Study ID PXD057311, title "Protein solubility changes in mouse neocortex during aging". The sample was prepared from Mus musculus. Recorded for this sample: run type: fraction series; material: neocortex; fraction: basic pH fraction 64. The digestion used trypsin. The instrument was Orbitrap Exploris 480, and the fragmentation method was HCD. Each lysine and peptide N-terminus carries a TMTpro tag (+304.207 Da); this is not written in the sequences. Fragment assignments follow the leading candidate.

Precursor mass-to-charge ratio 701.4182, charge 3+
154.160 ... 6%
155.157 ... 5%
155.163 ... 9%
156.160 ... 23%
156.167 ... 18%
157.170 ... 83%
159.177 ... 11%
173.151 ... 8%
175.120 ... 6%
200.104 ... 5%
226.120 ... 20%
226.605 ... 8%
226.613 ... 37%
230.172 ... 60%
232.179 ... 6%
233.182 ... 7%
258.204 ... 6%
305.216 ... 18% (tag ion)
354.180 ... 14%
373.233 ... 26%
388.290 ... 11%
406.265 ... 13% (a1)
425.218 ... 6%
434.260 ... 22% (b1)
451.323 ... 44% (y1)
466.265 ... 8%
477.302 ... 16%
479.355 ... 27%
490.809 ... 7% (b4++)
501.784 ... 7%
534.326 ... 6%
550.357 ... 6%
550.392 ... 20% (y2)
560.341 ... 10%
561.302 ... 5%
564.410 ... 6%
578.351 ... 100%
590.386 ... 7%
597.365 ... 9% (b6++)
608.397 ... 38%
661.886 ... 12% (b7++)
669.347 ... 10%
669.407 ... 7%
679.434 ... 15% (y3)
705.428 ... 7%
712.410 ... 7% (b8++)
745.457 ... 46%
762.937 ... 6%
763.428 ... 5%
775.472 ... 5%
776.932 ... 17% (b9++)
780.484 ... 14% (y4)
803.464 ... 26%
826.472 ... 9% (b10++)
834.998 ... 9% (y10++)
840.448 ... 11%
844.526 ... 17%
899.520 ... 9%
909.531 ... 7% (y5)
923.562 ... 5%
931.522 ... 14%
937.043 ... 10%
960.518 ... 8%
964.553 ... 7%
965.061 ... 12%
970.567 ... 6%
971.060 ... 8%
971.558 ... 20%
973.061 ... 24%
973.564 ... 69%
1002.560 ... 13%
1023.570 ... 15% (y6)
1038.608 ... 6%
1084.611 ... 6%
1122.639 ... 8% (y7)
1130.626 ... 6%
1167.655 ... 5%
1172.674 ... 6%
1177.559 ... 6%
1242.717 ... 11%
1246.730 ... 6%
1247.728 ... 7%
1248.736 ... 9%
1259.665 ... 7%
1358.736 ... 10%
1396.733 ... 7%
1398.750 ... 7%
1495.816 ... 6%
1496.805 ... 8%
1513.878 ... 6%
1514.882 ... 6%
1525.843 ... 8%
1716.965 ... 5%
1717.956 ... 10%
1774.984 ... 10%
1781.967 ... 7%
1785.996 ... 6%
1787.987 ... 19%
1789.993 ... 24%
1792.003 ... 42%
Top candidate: EGGKVNETEVK
Confidence: secure, 99%
Mods: only the fixed ones | Intensity explained: 17% | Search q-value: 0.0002 | From protein: Microtubule-associated protein 2 (Map2, P20357) | Position in protein: 1107-1117 | Taxon: Mus musculus | Order not shown by the fragments: G2-K4